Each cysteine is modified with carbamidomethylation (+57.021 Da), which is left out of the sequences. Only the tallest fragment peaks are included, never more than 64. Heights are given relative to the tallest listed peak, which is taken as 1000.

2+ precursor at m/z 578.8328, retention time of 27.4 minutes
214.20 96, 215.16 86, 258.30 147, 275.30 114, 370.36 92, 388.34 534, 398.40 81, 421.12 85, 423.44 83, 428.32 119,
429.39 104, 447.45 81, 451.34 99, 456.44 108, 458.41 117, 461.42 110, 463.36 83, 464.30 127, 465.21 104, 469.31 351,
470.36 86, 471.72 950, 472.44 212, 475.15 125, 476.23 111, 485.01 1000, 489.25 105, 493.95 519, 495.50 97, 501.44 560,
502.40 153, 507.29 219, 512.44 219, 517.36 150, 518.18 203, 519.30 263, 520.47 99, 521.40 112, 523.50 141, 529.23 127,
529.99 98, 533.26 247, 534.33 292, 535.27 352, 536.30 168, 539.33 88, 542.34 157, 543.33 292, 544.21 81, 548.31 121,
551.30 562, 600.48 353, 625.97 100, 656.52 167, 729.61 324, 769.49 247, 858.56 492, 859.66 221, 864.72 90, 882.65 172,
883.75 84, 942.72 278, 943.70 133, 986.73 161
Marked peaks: y2 (275.30) | y3 (388.34) | y4 (501.44) | y5 (600.48) | y6 (729.61) | y7 (858.56) | y8 (986.73) | y8^2+ (493.95) | b4 (428.32) | b6 (656.52) | b7 (769.49) | b8 (882.65) | y3-H2O (370.36) | b5-H2O (539.33) | y4 isotope (502.40) | y7 isotope (859.66) | b8 isotope (883.75)
Best hit: VAQEEVIIQK
ID confidence: 0.99
Mods: none
Elemental formula: C51H89N13O17
Matched intensity: 33%
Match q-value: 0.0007
Source protein: Rho-GTPase-activating protein BAG7 (BAG7, Q12128)
Protein positions: 58-67
Taxon: Saccharomyces cerevisiae
Observed mass: 1155.651 Da

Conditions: In terms of species, the sample is from Saccharomyces cerevisiae. SILAC light/heavy Lys/Arg cultures mixed 1:1, glass-bead lysis under denaturing conditions, Ni-NTA enrichment of ubiquitin conjugates, 10% SDS-PAGE gel slices, in-gel trypsin digestion; LC-MS/MS on LTQ Orbitrap Velos. The sample was digested using trypsin. Peptides were fragmented with CID and the spectra were recorded on LTQ Orbitrap Velos. The fragment scans are low resolution (about ±0.5 m/z).